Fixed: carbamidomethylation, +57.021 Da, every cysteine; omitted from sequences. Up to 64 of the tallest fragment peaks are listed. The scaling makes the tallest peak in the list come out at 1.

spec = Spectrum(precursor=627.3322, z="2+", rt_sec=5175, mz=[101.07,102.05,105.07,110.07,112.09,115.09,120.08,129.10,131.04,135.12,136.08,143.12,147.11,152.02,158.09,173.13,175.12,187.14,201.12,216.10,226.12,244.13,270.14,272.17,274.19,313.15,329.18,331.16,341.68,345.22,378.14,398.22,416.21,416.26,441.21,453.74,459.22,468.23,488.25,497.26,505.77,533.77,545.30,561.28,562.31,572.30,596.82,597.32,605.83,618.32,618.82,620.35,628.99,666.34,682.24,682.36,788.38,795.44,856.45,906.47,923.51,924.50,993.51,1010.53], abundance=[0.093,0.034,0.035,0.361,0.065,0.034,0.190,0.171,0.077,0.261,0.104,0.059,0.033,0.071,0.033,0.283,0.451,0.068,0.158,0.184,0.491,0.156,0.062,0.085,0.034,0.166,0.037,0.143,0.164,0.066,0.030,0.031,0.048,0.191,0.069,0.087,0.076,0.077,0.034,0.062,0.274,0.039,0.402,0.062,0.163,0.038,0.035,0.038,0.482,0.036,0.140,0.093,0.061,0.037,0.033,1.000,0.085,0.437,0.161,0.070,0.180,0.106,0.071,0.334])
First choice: (+43.01)-SLSQIHEAAVR (prob. 0.99)
Modifications: carbamylation on the N-terminus; Molecular formula: C52H88N18O18; Monoisotopic mass: 1252.6524 Da; Precursor mass error: -2.0 ppm; Matched intensity: 72%; Protein: Myoferlin (MYOF, Q9NZM1); Location: 729-739; Observed mass: 1252.650 Da
Identified fragments: 175.12 y(1), 274.19 y(2), 345.22 y(3), 416.26 y(4), 545.30 y(5), 682.36 y(6), 341.68 y(6)^2+, 795.44 y(7), 398.22 y(7)^2+, 923.51 y(8), 1010.53 y(9), 505.77 y(9)^2+, 562.31 y(10)^2+, 131.04 b(1), 244.13 b(2), 331.16 b(3), 459.22 b(4), 572.30 b(5), 158.09 y(1)-17, 906.47 y(8)-17, 453.74 y(8)-17^2+, 993.51 y(9)-17, 497.26 y(9)-17^2+, 226.12 b(2)-18, 313.15 b(3)-18, 441.21 b(4)-18, 618.32 precursor-18^2+, 618.82 precursor-17^2+, 173.13 int LS-28, 201.12 int LS, 216.10 int SQ, 329.18 int LSQ, 101.07 imm(Q), 102.05 imm(E), 110.07 imm(H), 112.09 imm(R-17)

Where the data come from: The biological source of the sample is Homo sapiens. Proteolysis was carried out with trypsin. The experiment used HCD for fragmentation.